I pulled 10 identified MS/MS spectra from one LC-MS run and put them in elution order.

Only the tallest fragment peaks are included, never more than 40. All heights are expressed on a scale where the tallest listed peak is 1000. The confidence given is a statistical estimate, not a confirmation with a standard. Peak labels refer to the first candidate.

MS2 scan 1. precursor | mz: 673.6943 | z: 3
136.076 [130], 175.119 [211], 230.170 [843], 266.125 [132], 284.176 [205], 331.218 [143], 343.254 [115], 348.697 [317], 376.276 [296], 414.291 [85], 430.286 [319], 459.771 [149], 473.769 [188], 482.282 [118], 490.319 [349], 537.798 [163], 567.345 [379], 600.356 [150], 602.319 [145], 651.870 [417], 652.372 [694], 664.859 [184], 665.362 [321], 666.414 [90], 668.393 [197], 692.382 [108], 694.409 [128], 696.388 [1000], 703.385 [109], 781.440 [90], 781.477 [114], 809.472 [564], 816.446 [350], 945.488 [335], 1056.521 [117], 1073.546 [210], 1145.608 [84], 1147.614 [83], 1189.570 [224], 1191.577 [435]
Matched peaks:
* 136.076 = imm. Y
* 230.170 = cleaved tag
* 266.125 = internal HQ
* 284.176 = b3++
* 331.218 = b1+
* 348.697 = b4++
* 376.276 = y1+
* 430.286 = b2+
* 473.769 = b6++
* 490.319 = y2+
* 537.798 = b7++
* 567.345 = b3+
* 602.319 = b8++
* 668.393 = a4+
* 696.388 = b4+
* 781.477 = a5+
* 809.472 = b5+
* 816.446 = y4+
* 945.488 = y5+
* 1056.521 = y6-NH3+
* 1073.546 = y6+
Sequence: [+229.1629]-TVHEIHQEYYNK[+229.1629]
Confidence in the match: very high, 99%
Molecular formula: C86[13C]8H141N21[15N]2O26
Species: Drosophila melanogaster
Measured neutral mass: 2018.061 Da

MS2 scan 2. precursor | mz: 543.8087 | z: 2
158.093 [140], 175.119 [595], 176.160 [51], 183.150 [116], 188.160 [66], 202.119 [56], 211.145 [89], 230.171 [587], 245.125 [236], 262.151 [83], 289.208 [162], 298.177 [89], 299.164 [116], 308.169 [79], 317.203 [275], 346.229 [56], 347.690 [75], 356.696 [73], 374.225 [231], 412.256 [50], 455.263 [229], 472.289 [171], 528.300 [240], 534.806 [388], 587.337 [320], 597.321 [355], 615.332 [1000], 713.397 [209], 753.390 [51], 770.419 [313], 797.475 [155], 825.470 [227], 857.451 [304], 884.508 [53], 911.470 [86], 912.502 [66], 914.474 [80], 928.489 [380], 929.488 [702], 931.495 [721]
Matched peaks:
* 158.093 = y1-NH3+
* 175.119 = y1+
* 183.150 = internal PL-CO
* 211.145 = internal PL
* 230.171 = cleaved tag
* 245.125 = y2-NH3+
* 262.151 = y2+
* 289.208 = a1+
* 298.177 = internal SPL
* 317.203 = b1+
* 346.229 = a2+
* 374.225 = b2+
* 455.263 = y4-NH3+
* 472.289 = y4+
* 528.300 = b4+
* 534.806 = p-H2O++
* 587.337 = a5+
* 597.321 = b5-H2O+
* 615.332 = b5+
* 713.397 = y7+
* 753.390 = y8-NH3+
* 770.419 = y8+
* 797.475 = a7+
* 825.470 = b7+
* 884.508 = a8+
* 912.502 = b8+
Sequence: [+229.1629]-SGPGSPLSR
Confidence in the match: very high, 99%
Molecular formula: C43[13C]4H80N13[15N]O15
Species: Drosophila melanogaster
Measured neutral mass: 1085.603 Da

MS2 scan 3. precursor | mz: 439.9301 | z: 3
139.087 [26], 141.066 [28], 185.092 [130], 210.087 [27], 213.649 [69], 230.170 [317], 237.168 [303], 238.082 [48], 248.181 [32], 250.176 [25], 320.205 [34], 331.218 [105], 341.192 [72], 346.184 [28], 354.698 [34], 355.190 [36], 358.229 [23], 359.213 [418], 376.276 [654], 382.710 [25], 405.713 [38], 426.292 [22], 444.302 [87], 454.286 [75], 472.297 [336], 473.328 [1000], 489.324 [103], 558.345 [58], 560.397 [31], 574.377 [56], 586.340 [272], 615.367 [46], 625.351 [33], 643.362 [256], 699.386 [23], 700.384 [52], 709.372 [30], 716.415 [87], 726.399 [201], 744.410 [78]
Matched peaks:
* 230.170 = cleaved tag
* 237.168 = y2++
* 331.218 = a1+
* 359.213 = b1+
* 376.276 = y1+
* 444.302 = a2+
* 454.286 = b2-H2O+
* 472.297 = b2+
* 473.328 = y2+
* 558.345 = a3+
* 574.377 = y3+
* 586.340 = b3+
* 615.367 = a4+
* 625.351 = b4-H2O+
* 643.362 = b4+
* 716.415 = a5+
* 726.399 = b5-H2O+
* 744.410 = b5+
Sequence: [+229.1629]-ELNGTTPK[+229.1629]
Confidence in the match: very high, 99%
Molecular formula: C52[13C]8H102N12[15N]2O18
Species: Drosophila melanogaster
Measured neutral mass: 1316.768 Da

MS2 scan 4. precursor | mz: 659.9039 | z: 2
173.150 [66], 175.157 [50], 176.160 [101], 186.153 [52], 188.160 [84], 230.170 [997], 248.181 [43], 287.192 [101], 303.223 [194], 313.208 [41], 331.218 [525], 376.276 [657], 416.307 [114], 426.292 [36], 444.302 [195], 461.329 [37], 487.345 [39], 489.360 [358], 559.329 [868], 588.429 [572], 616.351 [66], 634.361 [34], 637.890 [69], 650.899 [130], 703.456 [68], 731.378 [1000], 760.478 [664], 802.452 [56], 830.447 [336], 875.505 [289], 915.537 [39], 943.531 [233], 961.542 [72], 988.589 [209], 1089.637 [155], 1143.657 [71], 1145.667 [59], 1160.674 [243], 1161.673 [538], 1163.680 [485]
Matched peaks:
* 230.170 = cleaved tag
* 303.223 = a1+
* 331.218 = b1+
* 376.276 = y1+
* 416.307 = a2+
* 426.292 = b2-H2O+
* 444.302 = b2+
* 489.360 = y2+
* 559.329 = b3+
* 588.429 = y3+
* 616.351 = b4+
* 650.899 = p-H2O++
* 703.456 = y4+
* 731.378 = b5+
* 760.478 = y5+
* 802.452 = a6+
* 830.447 = b6+
* 875.505 = y6+
* 915.537 = a7+
* 943.531 = b7+
* 988.589 = y7+
Sequence: [+229.1629]-TIDGDVLK[+229.1629]
Confidence in the match: very high, 99%
Molecular formula: C53[13C]8H105N11[15N]2O18
Measured neutral mass: 1317.793 Da

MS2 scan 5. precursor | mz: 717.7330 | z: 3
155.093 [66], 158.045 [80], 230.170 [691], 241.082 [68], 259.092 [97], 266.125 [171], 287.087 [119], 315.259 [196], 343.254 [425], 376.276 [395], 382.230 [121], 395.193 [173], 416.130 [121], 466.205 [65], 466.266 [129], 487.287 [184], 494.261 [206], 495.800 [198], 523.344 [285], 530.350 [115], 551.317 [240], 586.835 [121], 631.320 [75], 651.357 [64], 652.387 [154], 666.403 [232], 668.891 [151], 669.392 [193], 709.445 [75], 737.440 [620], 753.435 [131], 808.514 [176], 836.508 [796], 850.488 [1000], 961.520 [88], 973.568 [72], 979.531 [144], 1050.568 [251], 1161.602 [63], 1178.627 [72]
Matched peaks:
* 230.170 = cleaved tag
* 266.125 = internal HQ
* 315.259 = a1+
* 343.254 = b1+
* 376.276 = y1+
* 395.193 = internal PPEA
* 466.205 = internal HQAE
* 487.287 = b7++
* 494.261 = internal PPEAV
* 523.344 = y2+
* 551.317 = b8++
* 586.835 = b9++
* 631.320 = internal PPEAVH
* 651.357 = b10++
* 652.387 = y3+
* 666.403 = b4+
* 709.445 = a5+
* 737.440 = b5+
* 753.435 = y4+
* 808.514 = a6+
* 836.508 = b6+
* 850.488 = y5+
* 961.520 = y6-H2O+
* 973.568 = b7+
* 979.531 = y6+
* 1050.568 = y7+
* 1161.602 = y8-NH3+
* 1178.627 = y8+
Sequence: [+229.1629]-LPPEAVHQAEPTEFK[+229.1629]
Confidence in the match: very high, 99%
Molecular formula: C93[13C]8H157N21[15N]2O28
Measured neutral mass: 2150.177 Da

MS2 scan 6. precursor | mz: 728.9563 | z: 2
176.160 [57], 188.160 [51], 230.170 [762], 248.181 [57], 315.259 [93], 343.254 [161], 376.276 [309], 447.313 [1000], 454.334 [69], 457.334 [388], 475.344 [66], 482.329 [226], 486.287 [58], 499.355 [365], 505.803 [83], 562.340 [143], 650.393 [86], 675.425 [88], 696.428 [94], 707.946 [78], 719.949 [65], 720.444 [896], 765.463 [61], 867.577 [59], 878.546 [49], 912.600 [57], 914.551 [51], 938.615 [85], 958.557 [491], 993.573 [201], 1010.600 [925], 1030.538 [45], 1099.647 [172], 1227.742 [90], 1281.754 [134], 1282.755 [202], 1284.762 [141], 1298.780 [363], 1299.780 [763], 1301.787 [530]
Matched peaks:
* 230.170 = cleaved tag
* 315.259 = a1+
* 343.254 = b1+
* 376.276 = y1+
* 447.313 = y2+
* 482.329 = b2-NH3+
* 499.355 = b2+
* 505.803 = b6++
* 562.340 = y3+
* 675.425 = y4+
* 719.949 = p-H2O++
* 720.444 = p-NH3++
* 765.463 = b4-NH3+
* 878.546 = b5-NH3+
* 958.557 = y6+
* 993.573 = b6-NH3+
* 1010.600 = b6+
Sequence: [+229.1629]-LRPWIDAK[+229.1629]
Confidence in the match: very high, 99%
Molecular formula: C63[13C]8H115N15[15N]2O15
Species: Drosophila melanogaster
Measured neutral mass: 1455.898 Da

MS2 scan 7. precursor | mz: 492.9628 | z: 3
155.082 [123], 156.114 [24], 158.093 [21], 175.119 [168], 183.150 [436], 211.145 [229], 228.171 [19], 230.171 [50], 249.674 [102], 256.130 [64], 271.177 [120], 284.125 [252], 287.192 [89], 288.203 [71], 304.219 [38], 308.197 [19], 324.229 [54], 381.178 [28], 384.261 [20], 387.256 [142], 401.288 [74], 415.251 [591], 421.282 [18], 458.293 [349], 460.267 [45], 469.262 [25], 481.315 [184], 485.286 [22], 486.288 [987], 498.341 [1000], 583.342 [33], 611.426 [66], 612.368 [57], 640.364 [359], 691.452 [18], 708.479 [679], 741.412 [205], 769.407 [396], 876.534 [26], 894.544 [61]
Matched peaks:
* 155.082 = internal PG
* 158.093 = y1-NH3+
* 175.119 = y1+
* 183.150 = internal PI-CO
* 211.145 = internal PI
* 230.171 = cleaved tag
* 249.674 = y4++
* 271.177 = y2-NH3+
* 284.125 = internal PGE
* 287.192 = b1+
* 288.203 = y2+
* 308.197 = internal PIP
* 324.229 = internal IPI
* 381.178 = internal PGEP
* 384.261 = y3-NH3+
* 387.256 = a2+
* 401.288 = y3+
* 415.251 = b2+
* 421.282 = internal PIPI
* 458.293 = a3+
* 469.262 = b3-NH3+
* 481.315 = y4-NH3+
* 486.288 = b3+
* 498.341 = y4+
* 583.342 = b4+
* 611.426 = y5+
* 612.368 = a5+
* 640.364 = b5+
* 691.452 = y6-NH3+
* 708.479 = y6+
* 741.412 = a6+
* 769.407 = b6+
* 876.534 = y8-H2O+
* 894.544 = y8+
Sequence: [+229.1629]-GQAPGEPIPIIR
Confidence in the match: very high, 99%
Molecular formula: C64[13C]4H114N17[15N]O18
Species: Drosophila melanogaster
Measured neutral mass: 1475.867 Da

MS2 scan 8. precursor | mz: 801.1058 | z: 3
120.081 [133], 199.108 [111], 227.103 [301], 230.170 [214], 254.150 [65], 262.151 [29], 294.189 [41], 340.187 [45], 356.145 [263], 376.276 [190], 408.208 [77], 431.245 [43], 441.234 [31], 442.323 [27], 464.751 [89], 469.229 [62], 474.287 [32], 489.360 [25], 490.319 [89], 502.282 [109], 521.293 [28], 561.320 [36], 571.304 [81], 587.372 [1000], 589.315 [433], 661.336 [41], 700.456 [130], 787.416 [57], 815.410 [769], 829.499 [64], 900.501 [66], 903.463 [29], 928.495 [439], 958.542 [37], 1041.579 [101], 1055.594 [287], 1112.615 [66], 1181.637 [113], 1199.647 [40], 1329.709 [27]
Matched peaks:
* 120.081 = imm. F
* 199.108 = internal PE-CO
* 227.103 = internal PE
* 230.170 = cleaved tag
* 294.189 = y3++
* 340.187 = internal PEI
* 356.145 = internal PEE
* 376.276 = y1+
* 431.245 = b2+
* 469.229 = internal PEEL
* 474.287 = a3+
* 490.319 = y2+
* 502.282 = b3+
* 561.320 = a4+
* 571.304 = b4-H2O+
* 587.372 = y3+
* 589.315 = b4+
* 700.456 = y4+
* 787.416 = a6+
* 815.410 = b6+
* 829.499 = y5+
* 900.501 = a7+
* 928.495 = b7+
* 958.542 = y6+
* 1041.579 = b8+
* 1055.594 = y7+
* 1112.615 = b9+
* 1181.637 = b10-H2O+
* 1199.647 = b10+
Sequence: [+229.1629]-SNASPEILASFPEELPNK[+229.1629]
Confidence in the match: very high, 99%
Molecular formula: C102[13C]8H175N23[15N]2O34
Measured neutral mass: 2400.296 Da

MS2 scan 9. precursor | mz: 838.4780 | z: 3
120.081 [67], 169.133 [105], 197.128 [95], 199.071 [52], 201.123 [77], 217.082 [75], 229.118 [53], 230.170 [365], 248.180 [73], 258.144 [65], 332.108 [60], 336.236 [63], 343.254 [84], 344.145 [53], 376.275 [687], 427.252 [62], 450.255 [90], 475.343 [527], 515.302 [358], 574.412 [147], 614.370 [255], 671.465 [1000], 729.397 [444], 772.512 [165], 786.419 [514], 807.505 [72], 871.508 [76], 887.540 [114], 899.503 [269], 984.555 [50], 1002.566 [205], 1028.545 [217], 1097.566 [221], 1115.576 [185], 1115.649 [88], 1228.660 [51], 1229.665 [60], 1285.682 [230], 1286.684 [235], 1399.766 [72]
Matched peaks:
* 169.133 = internal PV-CO
* 197.128 = internal PV
* 199.071 = internal ES-H2O
* 201.123 = internal SL
* 217.082 = internal ES
* 229.118 = internal LD
* 230.170 = cleaved tag
* 258.144 = internal SLG
* 332.108 = internal DDT
* 336.236 = y4++
* 343.254 = b1+
* 344.145 = internal LDD
* 376.275 = y1+
* 475.343 = y2+
* 515.302 = b3+
* 574.412 = y3+
* 614.370 = b4+
* 671.465 = y4+
* 729.397 = b5+
* 772.512 = y5+
* 786.419 = b6+
* 871.508 = a7+
* 887.540 = y6+
* 899.503 = b7+
* 984.555 = y7-H2O+
* 1002.566 = y7+
* 1028.545 = b8+
* 1097.566 = b9-H2O+
* 1115.576 = b9+
* 1115.649 = y8+
* 1228.660 = b10+
* 1229.665 = b10+ 13C
* 1285.682 = b11+
* 1286.684 = b11+ 13C
Sequence: [+229.1629]-IGDVDGIESLGLLDDTPVVK[+229.1629]
Confidence in the match: very high, 99%
Molecular formula: C106[13C]8H191N23[15N]2O37
Measured neutral mass: 2512.412 Da

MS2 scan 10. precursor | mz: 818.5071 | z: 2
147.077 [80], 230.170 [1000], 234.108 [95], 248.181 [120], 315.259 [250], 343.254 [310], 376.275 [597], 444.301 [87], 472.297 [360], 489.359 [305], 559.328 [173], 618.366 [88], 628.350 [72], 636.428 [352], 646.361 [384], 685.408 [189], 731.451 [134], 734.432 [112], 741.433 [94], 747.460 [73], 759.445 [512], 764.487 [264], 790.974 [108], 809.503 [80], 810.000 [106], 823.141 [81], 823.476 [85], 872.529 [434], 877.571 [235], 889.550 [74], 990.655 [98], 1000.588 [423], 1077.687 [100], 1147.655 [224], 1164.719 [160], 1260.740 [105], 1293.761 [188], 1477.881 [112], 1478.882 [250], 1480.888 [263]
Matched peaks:
* 230.170 = cleaved tag
* 315.259 = a1+
* 343.254 = b1+
* 376.275 = y1+
* 444.301 = a2+
* 472.297 = b2+
* 489.359 = y2+
* 559.328 = b3+
* 618.366 = a4+
* 628.350 = b4-H2O+
* 636.428 = y3+
* 646.361 = b4+
* 731.451 = a5+
* 741.433 = b5-H2O+
* 747.460 = y4-NH3+
* 759.445 = b5+
* 764.487 = y4+
* 809.503 = p-H2O++
* 810.000 = p-NH3++
* 872.529 = b6+
* 877.571 = y5+
* 990.655 = y6+
* 1000.588 = b7+
* 1077.687 = y7+
* 1147.655 = b8+
* 1164.719 = y8+
* 1260.740 = b9+
* 1293.761 = y9+
Sequence: [+229.1629]-IESSLLQFLK[+229.1629]
Confidence in the match: very high, 99%
Molecular formula: C71[13C]8H132N14[15N]2O20
Species: Drosophila melanogaster
Measured neutral mass: 1635.000 Da

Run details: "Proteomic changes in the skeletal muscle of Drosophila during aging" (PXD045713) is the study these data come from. The sample derives from Drosophila melanogaster. The sample: run type: fraction series; strain: w1118; material: thorax (skeletal muscle), male; mixed conditions: age 1 week and 8 weeks; fraction: 14. Digestion protease: trypsin. The instrument in this experiment was Orbitrap Fusion; ions were fragmented by HCD.